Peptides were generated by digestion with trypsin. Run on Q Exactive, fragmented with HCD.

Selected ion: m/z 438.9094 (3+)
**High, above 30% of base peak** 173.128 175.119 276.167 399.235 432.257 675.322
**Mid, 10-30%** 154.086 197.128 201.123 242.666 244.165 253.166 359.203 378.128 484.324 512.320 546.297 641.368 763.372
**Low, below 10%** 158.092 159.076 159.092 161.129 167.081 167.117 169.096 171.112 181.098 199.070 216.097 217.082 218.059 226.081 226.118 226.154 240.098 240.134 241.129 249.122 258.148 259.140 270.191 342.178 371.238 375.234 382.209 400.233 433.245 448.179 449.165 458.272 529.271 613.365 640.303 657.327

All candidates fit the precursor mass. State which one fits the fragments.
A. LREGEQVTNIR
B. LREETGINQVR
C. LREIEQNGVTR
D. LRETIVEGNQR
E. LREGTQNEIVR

C; LREIEQNGVTR.

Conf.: very strong
Explained peaks: 175.119: y1, 276.167: y2, 375.234: y3, 432.257: y4, 546.297: y5, 270.191: b2, 399.235: b3, 512.320: b4, 641.368: b5, 158.092: y1-NH3, 259.140: y2-NH3, 529.271: y5-NH3, 657.327: y6-NH3, 253.166: b2-NH3, 382.209: b3-NH3, 371.238: a3, 484.324: a4, 613.365: a5, 173.128: internal VT-CO, 201.123: internal VT